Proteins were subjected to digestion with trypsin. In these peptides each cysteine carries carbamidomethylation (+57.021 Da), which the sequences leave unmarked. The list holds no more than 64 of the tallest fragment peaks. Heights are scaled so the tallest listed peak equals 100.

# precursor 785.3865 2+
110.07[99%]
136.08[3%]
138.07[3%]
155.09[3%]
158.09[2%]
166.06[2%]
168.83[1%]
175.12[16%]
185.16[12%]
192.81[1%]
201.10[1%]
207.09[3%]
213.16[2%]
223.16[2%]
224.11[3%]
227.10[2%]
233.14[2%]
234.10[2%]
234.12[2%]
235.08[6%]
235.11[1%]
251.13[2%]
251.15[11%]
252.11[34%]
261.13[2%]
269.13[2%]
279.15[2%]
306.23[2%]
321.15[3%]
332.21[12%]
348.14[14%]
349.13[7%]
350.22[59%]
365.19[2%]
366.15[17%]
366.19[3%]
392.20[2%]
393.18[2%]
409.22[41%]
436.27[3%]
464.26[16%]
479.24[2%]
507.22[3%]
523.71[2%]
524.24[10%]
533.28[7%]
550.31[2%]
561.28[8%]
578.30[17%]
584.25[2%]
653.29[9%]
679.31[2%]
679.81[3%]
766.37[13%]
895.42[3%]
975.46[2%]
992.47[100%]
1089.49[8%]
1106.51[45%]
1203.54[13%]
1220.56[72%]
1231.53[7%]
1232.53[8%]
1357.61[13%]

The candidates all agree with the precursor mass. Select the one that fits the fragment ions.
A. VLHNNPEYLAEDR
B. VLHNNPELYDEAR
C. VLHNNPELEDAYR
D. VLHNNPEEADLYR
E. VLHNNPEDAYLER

C fits best. The b and y ions that match come to 12 for A, 13 for B, 15 for C, 12 for D and 12 for E.

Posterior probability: 99%
Assigned peaks: 175.12 -> y1, 409.22 -> y3, 524.24 -> y4, 653.29 -> y5, 766.37 -> y6, 895.42 -> y7, 992.47 -> y8, 1106.51 -> y9, 1220.56 -> y10, 1357.61 -> y11, 679.31 -> y11^2, 213.16 -> b2, 350.22 -> b3, 464.26 -> b4, 578.30 -> b5, 158.09 -> y1-NH3, 321.15 -> y2-NH3, 392.20 -> y3-NH3, 507.22 -> y4-NH3, 1089.49 -> y9-NH3, 332.21 -> b3-H2O, 561.28 -> b5-NH3, 185.16 -> a2, 436.27 -> a4, 550.31 -> a5, 223.16 -> int(LH-CO), 224.11 -> int(HN-CO), 227.10 -> int(PE), 251.15 -> int(LH), 252.11 -> int(HN), 365.19 -> int(LHN), 366.15 -> int(HNN), 479.24 -> int(LHNN), 110.07 -> imm. H, 136.08 -> imm. Y, 679.81 -> y11^2 13C